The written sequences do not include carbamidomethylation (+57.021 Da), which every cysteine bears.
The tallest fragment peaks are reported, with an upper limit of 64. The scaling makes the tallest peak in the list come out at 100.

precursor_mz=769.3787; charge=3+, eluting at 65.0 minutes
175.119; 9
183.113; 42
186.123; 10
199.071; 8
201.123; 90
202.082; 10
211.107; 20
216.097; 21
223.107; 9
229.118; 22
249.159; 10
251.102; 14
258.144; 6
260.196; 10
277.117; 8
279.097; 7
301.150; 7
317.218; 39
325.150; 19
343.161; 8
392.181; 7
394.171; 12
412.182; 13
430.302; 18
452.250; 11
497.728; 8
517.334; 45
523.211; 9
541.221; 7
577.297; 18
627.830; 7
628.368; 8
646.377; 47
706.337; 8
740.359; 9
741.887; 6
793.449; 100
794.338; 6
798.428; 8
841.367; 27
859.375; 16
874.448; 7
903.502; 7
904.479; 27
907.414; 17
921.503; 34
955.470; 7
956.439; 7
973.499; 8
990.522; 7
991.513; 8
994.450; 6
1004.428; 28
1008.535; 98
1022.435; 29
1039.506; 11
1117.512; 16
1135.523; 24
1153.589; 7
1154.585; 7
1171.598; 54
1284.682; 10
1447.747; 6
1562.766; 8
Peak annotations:
y2 +LK: 260.20
y3 +G: 317.22
y4 +L: 430.30
y5 +S: 517.33
y6 +E: 646.38
y7 +F: 793.45
y8 +Q: 921.50
y9 +S: 1008.54
y10 +Y: 1171.60
y11 +L: 1284.68
y12 +Y: 1447.75
y13 +D: 1562.77
y15²⁺ +GK: 874.45
y18²⁺ +NSE: 1039.51
b2 +EV: 229.12
b3 +N: 343.16
b8: 859.38
b9 +Y: 1022.44
b10 +L: 1135.52
y6-H2O: 628.37
y8-NH3: 904.48
y8-H2O²⁺: 452.25
y9-H2O: 990.52
y9-NH3: 991.51
y10-H2O: 1153.59
y10-H2O²⁺: 577.30
b2-H2O: 211.11
b3-H2O: 325.15
b4-H2O: 412.18
b5-H2O: 541.22
b8-H2O: 841.37
b9-H2O: 1004.43
b10-H2O: 1117.51
a2: 201.12
a9: 994.45
int(GK): 186.12
int(NS): 202.08
int(SQ): 216.10
int(YS-CO): 223.11
int(YS): 251.10
int(SLG): 258.14
int(FE): 277.12
int(DY): 279.10
int(VNS): 301.15
int(DYL): 392.18
y10-H2O+i: 1154.59
Possible sequences: {"EVNSEGKDYLYSQFESLGLK": "99%"}
Modifications: none; Formula: C103H156N24O36; Precursor error: +1.2 ppm; Explained intensity: 84%; Backbone bonds with an ion: 15 of 19; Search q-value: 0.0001; Observed mass: 2305.114 Da; Order not fixed by the main ion series: E1-V2, S4-E5, G6-K7, L19-K20

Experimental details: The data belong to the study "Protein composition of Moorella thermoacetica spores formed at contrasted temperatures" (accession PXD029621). The sample was obtained from Moorella thermoacetica ATCC 39073. Spores lysed by bead beating, proteins given a short SDS-PAGE migration and in-gel trypsin digestion; nanoLC C18 75-min gradient on a Q Exactive Plus, data-dependent HCD, label-free spectral counting. Experimental condition: strain: ATCC 39073; material: spores; treatment: sporulation at 55 °C; medium: meat liver agar; extract: total spore protein extract. The protease used was trypsin. Instrument: Exactive Plus, HCD.